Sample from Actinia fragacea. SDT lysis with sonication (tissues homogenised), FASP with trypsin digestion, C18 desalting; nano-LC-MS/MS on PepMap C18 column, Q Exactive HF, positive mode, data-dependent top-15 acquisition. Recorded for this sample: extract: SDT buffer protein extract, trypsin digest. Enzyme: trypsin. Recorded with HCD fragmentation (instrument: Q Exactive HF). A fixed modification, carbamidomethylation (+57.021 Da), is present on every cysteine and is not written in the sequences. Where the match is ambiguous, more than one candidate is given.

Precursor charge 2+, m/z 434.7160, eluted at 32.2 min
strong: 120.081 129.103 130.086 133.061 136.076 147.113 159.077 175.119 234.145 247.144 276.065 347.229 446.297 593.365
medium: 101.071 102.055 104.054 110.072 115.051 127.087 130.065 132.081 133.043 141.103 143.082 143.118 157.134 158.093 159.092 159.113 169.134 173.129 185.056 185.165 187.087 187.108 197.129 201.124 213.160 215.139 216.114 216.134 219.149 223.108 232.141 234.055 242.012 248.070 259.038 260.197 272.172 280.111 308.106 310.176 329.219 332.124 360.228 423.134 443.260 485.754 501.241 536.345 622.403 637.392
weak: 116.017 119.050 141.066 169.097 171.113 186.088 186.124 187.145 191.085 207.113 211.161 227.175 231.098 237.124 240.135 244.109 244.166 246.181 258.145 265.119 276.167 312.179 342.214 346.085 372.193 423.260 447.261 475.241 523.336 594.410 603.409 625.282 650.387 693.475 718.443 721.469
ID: DCFVLSK
Estimated probability: 99%
Modifications: only the fixed ones | Molecular formula: C38H61N9O12S | Backbone bonds with an ion: 5 of 6 | Source protein: Arsenite methyltransferase (LOC116304912, A0A6P8IX11) | Observed mass: 867.417 Da | Order taken from the database: D1-C2
Assignments: imm(F) at 120.081, y1-H2O at 129.103, y1-NH3 at 130.086, imm(C(cam)) at 133.043, y1 at 147.113, y4-NH3++ at 215.139, y2-H2O at 216.134, y2 at 234.145, a2 at 248.070, b2 at 276.065, y3-H2O at 329.219, y3 at 347.229, internal FVL at 360.228, b3 at 423.134, y4 at 446.297, internal FVLS at 447.261, y5 at 593.365